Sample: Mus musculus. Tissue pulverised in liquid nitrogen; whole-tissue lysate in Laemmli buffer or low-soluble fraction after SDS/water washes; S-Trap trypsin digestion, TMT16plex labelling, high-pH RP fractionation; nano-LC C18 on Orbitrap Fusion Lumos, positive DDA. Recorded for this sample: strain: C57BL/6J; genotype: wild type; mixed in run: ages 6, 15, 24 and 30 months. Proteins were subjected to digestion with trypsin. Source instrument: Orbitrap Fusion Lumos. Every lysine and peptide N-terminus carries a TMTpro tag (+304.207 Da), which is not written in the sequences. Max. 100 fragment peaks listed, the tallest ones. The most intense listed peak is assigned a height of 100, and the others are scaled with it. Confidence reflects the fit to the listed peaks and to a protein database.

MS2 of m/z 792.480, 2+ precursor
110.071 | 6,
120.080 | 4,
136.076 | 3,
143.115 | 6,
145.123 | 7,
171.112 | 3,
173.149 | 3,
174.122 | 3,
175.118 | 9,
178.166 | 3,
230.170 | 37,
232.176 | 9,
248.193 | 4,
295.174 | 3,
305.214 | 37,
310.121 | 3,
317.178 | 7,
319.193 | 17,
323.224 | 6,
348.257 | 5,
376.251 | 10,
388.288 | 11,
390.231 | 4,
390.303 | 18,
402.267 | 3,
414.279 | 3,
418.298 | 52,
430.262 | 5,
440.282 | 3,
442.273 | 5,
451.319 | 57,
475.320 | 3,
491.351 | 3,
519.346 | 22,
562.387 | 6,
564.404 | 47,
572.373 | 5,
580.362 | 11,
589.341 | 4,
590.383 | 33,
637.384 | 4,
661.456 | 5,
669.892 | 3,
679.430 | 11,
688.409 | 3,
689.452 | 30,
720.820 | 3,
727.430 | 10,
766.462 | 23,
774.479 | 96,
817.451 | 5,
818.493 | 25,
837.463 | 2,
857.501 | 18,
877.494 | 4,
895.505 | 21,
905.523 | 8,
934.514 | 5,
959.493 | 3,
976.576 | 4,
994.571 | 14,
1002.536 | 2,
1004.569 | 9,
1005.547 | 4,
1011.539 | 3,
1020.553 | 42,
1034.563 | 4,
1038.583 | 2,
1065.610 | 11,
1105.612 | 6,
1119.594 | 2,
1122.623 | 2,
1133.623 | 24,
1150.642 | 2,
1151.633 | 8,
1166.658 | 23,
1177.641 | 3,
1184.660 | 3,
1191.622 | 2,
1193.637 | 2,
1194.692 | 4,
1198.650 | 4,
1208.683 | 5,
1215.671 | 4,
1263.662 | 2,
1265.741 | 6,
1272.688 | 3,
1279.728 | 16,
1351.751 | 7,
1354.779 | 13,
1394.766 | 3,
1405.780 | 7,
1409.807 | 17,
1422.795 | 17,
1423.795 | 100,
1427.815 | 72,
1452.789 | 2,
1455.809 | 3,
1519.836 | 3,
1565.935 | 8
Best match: LTAVESDLK [0.99]
PTMs: only the fixed ones | Explained intensity: 41% | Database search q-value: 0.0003 | Species: Mus musculus
Fragment assignments: whole tag at 305.214; a1 at 390.303; b1 at 418.298; y1 at 451.319; a2 at 491.351; b2 at 519.346; a3 at 562.387; y2 at 564.404; b3-H2O at 572.373; b3 at 590.383; a4 at 661.456; y3 at 679.430; b4 at 689.452; y4 at 766.462; b5 at 818.493; y5-H2O at 877.494; y5 at 895.505; b6 at 905.523; y6 at 994.571; b7-H2O at 1002.536; b7 at 1020.553; y7 at 1065.610; y8 at 1166.658